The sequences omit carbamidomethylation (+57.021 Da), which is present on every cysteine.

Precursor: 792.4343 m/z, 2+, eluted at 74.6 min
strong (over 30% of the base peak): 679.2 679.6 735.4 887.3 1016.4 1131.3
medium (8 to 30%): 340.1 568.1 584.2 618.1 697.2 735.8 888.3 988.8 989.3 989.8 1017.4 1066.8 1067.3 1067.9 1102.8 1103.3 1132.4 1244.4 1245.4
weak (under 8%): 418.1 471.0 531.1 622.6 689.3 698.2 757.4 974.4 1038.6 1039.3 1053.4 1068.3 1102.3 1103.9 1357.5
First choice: LLILDEPTASLNER
Chance of being right: 99%
Competing matches: n/a
Molecular formula: C69H118N18O24
Calculated mass: 1582.8566 Da
Precursor error: -1.6 ppm
Backbone bonds with an ion: 10 of 13
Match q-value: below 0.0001
Order not shown by the fragments: P7-T8, N12-R14
Peaks accounted for:
ion	m/z
y3 +NER	418.1
y4 +L	531.1
y5 +S	618.1
y6 +A	689.3
y8 +PT	887.3
y9 +E	1016.4
y10 +D	1131.3
y11 +L	1244.4
y11++	622.6
y12 +I	1357.5
y12++	679.6
y13++ +L	735.8
b3 +LLI	340.1
b5 +LD	568.1
b6 +E	697.2
b10	1053.4
b6 isotope	698.2
y8 isotope	888.3
y9 isotope	1017.4
y10 isotope	1132.4
y11 isotope	1245.4

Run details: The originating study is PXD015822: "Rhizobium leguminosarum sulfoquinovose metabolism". The sample is from Rhizobium cf. leguminosarum. Conditions of this sample: material: whole cell lysate; treatment: sulfoquinovose. The proteins underwent trypsin digestion. The instrument in this experiment was LTQ Orbitrap Elite; ions were fragmented by CID. Low-resolution MS/MS; allow 0.5 m/z on fragment masses.